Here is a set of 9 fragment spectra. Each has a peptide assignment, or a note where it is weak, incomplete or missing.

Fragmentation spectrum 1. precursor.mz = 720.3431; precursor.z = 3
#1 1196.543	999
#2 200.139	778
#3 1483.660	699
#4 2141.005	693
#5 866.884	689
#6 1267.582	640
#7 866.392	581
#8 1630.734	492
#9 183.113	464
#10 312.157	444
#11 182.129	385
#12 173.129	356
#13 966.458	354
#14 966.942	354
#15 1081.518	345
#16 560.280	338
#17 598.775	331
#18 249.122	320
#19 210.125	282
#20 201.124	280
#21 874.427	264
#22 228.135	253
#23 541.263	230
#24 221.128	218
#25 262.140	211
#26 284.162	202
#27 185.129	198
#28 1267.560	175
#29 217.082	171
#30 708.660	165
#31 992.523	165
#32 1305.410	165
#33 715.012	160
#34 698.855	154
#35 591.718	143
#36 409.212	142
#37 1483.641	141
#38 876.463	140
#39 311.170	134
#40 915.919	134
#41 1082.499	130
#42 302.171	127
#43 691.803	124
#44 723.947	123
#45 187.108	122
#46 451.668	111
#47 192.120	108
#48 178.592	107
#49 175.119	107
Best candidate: QVTVTFTDAN[Deamidated]GEQKETFDK, probability 99%
Calculated mass: 2158.0066 Da
Bonds covered: 11 of 18
Taxon: Pseudomonas aeruginosa
Precursor neutral mass: 2158.007 Da
Fragment ions: 173.129: internal VT-CO; 183.113: internal VT-H2O; 200.139: a2; 201.124: internal VT; 210.125: b2-H2O; 217.082: internal TD; 221.128: internal TF-CO; 228.135: b2; 249.122: internal TF; 262.140: y2; 284.162: internal TVT-H2O; 302.171: internal TVT; 311.170: b3-H2O; 312.157: b3-NH3; 409.212: y3; 541.263: y9(2+); 598.775: y10(2+); 691.803: y12(2+); 866.392: y15(2+); 874.427: b8-H2O; 915.919: y16(2+); 966.458: y17(2+); 1081.518: y9; 1196.543: y10; 1267.582: y11; 1483.660: y13; 1630.734: y14

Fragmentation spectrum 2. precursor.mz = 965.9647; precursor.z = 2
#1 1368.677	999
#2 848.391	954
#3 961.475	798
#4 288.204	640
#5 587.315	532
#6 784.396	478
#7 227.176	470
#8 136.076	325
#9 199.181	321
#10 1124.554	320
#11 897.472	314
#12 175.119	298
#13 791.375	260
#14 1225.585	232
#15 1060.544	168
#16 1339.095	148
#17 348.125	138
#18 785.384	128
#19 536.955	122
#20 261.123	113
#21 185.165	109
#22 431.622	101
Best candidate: LLFGGGC[Carbamidomethyl]TYLGGM[Oxidation]PSDIR with an M+1 precursor, probability 99%
Calculated mass: 1928.9125 Da
Bonds covered: 9 of 17
Precursor neutral mass: 1929.915 Da (M+1 peak)
Fragment ions: 136.076: imm(Y); 175.119: y1; 199.181: a2; 227.176: b2; 288.204: y2; 587.315: y5; 784.396: y8-CH4SO; 791.375: y7; 848.391: y8; 961.475: y9; 1060.544: y10-CH4SO; 1124.554: y10; 1225.585: y11

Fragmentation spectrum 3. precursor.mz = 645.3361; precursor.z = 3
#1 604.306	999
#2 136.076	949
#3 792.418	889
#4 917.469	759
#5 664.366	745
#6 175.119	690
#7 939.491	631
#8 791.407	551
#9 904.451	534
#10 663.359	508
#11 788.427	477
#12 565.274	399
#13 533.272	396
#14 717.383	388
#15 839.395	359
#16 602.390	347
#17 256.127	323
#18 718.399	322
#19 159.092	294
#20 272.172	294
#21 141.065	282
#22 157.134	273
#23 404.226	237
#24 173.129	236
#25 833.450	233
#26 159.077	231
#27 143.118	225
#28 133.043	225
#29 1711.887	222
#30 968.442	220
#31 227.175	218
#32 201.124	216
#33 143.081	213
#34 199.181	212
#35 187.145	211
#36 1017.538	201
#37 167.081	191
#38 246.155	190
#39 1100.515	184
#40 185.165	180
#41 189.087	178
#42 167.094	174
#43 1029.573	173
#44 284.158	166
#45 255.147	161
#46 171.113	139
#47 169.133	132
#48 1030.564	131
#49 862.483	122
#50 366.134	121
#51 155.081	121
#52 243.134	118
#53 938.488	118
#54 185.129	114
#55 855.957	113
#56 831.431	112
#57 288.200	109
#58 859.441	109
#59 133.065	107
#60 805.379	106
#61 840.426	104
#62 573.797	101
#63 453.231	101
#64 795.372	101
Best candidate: VAEH[Carbamidomethyl]APELIEALAETGAR, probability 50%; VAE[Carbamidomethyl]HAPELIEALAETGAR, probability 25%
Localization is not certain.
Precursor neutral mass: 1932.986 Da
Fragment ions for the leading candidate: 143.118: a2; 171.113: b2; 175.119: y1; 246.155: y2; 404.226: y4; 533.272: y5; 565.274: b5; 573.797: b10(2+); 604.306: y6; 717.383: y7; 788.427: y8; 904.451: b8; 917.469: y9; 1017.538: b9; 1030.564: y10

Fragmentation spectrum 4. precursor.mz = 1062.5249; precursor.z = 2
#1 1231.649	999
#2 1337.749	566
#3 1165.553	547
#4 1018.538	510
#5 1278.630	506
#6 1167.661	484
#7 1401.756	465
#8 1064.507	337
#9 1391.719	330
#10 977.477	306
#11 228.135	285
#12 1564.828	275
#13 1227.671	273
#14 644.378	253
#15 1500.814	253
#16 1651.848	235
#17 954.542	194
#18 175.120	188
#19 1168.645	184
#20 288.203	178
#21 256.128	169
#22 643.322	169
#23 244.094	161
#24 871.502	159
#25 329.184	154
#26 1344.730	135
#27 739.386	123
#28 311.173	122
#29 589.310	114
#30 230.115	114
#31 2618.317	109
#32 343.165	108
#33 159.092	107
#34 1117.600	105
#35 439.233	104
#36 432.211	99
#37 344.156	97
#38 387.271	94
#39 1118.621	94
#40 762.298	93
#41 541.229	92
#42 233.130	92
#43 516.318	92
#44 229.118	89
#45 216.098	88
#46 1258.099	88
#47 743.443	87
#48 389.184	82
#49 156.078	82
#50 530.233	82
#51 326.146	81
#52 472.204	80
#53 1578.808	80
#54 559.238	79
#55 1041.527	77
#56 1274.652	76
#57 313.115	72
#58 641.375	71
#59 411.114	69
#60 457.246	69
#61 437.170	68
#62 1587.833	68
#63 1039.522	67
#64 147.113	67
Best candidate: LDNESYGINVM[Oxidation]QVQEVLR with an M+1 precursor, probability 99%
Calculated mass: 2122.0365 Da
Bonds covered: 16 of 17
Precursor neutral mass: 2123.035 Da (M+1 peak)
Fragment ions: 175.120: y1; 229.118: b2; 288.203: y2; 343.165: b3; 387.271: y3; 437.170: internal ESYG; 472.204: b4; 516.318: y4; 541.229: b5-H2O; 559.238: b5; 644.378: y5; 743.443: y6; 762.298: b7-NH3; 871.502: y7; 954.542: y8-CH4SO; 1018.538: y8; 1117.600: y9; 1231.649: y10; 1337.749: y12-CH4SO; 1344.730: y11; 1401.756: y12; 1500.814: y13-CH4SO; 1564.828: y13; 1651.848: y14

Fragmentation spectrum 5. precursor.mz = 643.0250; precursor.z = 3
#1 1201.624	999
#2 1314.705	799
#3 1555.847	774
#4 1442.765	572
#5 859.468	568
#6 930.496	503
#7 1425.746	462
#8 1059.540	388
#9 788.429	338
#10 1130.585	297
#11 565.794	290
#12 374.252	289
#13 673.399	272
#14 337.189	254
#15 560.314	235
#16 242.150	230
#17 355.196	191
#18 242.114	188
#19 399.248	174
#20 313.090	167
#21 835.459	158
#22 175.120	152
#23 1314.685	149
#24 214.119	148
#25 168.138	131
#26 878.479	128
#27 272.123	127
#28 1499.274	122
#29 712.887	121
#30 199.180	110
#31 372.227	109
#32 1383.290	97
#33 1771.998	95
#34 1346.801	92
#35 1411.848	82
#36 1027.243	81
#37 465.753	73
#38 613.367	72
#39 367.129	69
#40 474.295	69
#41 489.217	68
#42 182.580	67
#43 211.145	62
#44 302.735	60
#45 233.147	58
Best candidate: [Carbamyl]-KSLLQLAAEAADLADKAR, probability 50%; K[Carbamyl]SLLQLAAEAADLADKAR, probability 40%
Localization is not certain.
Taxon: Pseudomonas aeruginosa
Precursor neutral mass: 1926.053 Da
Fragment ions for the leading candidate: 175.120: y1; 242.114: b2-NH3; 242.150: internal LQ; 272.123: internal AAE; 355.196: b3-NH3; 372.227: b3; 374.252: y3; 399.248: b7(2+); 465.753: y9(2+); 560.314: y5; 565.794: y11(2+); 613.367: b5; 673.399: y6; 712.887: y14-H2O(2+); 788.429: y7; 859.468: y8; 878.479: y17(2+); 930.496: y9; 1059.540: y10; 1130.585: y11; 1201.624: y12; 1314.705: y13; 1425.746: y14-NH3; 1442.765: y14; 1555.847: y15

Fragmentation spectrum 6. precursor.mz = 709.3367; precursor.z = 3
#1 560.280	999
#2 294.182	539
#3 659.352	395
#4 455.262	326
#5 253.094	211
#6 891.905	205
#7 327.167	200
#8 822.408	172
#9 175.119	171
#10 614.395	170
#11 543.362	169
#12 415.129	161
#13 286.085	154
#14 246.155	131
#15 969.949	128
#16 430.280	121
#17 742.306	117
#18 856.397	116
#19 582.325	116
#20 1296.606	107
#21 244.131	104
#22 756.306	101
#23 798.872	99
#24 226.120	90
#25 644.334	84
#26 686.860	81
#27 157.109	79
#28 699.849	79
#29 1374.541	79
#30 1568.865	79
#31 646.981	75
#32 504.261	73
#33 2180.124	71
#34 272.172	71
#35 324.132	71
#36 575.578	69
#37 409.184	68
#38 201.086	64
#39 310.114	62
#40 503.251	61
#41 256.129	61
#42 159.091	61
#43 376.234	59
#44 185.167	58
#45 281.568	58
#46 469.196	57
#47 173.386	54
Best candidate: VSGVADHYAEDDDHALAIAR with an M+1 precursor, probability 99%
Calculated mass: 2123.9872 Da
Bonds covered: 12 of 19
Precursor neutral mass: 2124.988 Da (M+1 peak)
Fragment ions: 157.109: y1-H2O; 175.119: y1; 226.120: b3-H2O; 244.131: b3; 246.155: y2; 324.132: internal ADH; 376.234: y7(2+); 430.280: y4; 543.362: y5; 614.395: y6; 756.306: b14(2+); 798.872: y14(2+); 856.397: y15(2+); 891.905: y16(2+); 969.949: y18(2+); 1296.606: y12; 1374.541: b13

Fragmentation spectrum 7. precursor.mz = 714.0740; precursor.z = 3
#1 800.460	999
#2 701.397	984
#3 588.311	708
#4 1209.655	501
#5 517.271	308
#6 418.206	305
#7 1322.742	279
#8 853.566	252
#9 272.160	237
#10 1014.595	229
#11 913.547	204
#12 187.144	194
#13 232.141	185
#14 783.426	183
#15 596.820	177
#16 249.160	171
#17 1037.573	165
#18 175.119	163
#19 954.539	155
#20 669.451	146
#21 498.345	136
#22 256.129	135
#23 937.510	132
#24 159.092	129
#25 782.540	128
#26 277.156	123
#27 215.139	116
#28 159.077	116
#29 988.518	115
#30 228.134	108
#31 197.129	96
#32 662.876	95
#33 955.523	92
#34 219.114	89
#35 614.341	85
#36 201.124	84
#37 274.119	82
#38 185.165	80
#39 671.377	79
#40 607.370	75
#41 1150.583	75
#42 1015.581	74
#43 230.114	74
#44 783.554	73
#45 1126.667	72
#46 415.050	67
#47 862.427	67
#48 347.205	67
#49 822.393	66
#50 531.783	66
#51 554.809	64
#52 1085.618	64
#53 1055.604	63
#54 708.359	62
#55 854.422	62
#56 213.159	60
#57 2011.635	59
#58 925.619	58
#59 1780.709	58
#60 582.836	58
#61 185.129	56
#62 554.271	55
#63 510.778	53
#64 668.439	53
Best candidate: SVRPETLK[Carbamyl]TATLVLAVGEGR, probability 90%
Calculated mass: 2139.2012 Da
Bonds covered: 10 of 19
Taxon: Pseudomonas aeruginosa
Precursor neutral mass: 2139.200 Da
Fragment ions: 175.119: y1; 185.129: internal LA; 185.165: internal LV-CO; 187.144: internal TL-CO; 197.129: internal TL-H2O; 213.159: internal LV; 215.139: internal TL; 228.134: internal AVG; 232.141: y2; 418.206: y4; 517.271: y5; 554.809: b10-H2O(2+); 588.311: y6; 614.341: b11(2+); 701.397: y7; 800.460: y8; 913.547: y9; 937.510: b8-NH3; 954.539: b8; 1014.595: y10; 1037.573: b9-H2O; 1209.655: b11-H2O; 1322.742: b12-H2O

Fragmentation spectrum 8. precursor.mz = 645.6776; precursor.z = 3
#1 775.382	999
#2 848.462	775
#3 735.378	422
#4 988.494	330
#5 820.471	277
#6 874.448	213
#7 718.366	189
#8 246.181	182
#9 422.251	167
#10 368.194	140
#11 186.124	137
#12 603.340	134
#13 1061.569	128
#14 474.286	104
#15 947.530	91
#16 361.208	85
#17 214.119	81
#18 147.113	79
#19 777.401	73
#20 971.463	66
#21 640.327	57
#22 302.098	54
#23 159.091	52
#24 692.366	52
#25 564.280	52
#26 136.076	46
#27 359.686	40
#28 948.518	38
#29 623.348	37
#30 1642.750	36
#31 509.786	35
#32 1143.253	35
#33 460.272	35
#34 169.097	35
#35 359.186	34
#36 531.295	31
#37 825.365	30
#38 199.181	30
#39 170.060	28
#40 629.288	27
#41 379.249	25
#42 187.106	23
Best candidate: IK[Carbamyl]HPSEIVNVGDEIDVK, probability 75%; [Carbamyl]-IKHPSEIVNVGDEIDVK, probability 15%
Localization is not certain.
Taxon: Pseudomonas aeruginosa
Precursor neutral mass: 1934.011 Da
Fragment ions for the leading candidate: 147.113: y1; 186.124: internal VN-CO; 214.119: internal VN; 246.181: y2; 302.098: internal GDE; 359.186: b6-H2O(2+); 359.686: y6(2+); 361.208: y3; 368.194: b6(2+); 422.251: b3; 531.295: b9(2+); 603.340: y5; 640.327: internal PSEIVN; 718.366: y6; 735.378: b6; 775.382: y7; 820.471: a7; 848.462: b7; 874.448: y8; 947.530: b8; 971.463: y9-NH3; 988.494: y9; 1061.569: b9

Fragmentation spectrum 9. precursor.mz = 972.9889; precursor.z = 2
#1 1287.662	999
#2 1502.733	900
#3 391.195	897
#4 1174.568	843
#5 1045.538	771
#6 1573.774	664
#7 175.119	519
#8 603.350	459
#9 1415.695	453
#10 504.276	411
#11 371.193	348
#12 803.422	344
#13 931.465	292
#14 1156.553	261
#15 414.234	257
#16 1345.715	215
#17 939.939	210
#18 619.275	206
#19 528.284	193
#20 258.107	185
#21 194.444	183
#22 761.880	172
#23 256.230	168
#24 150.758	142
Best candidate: LGEAASQLENQAEVISER with an M+1 precursor, probability 99%
Calculated mass: 1942.9596 Da
Bonds covered: 11 of 17
Precursor neutral mass: 1943.963 Da (M+1 peak)
Fragment ions: 175.119: y1; 258.107: internal GEA; 371.193: b4; 391.195: y3; 504.276: y4; 603.350: y5; 803.422: y7; 1045.538: y9; 1156.553: y10-H2O; 1174.568: y10; 1287.662: y11; 1415.695: y12; 1502.733: y13; 1573.774: y14

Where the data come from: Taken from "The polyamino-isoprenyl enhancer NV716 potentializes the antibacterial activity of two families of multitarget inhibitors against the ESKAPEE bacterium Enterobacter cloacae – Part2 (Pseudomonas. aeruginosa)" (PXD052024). The sample analysed here came from Pseudomonas aeruginosa BWHPSA046. Target proteins of the cyclophostin/cyclipostin analog inhibitor probe CyC32yne were captured from a total lysate of Pseudomonas aeruginosa PAO1 by click-chemistry activity-based protein profiling. Probe-treated lysate was compared with a DMSO control lysate by label-free proteomics. Proteins were cut into peptides with trypsin. Tandem mass spectra were obtained on Q Exactive Plus. The software merged each recognised isotope cluster into one peak at charge 1.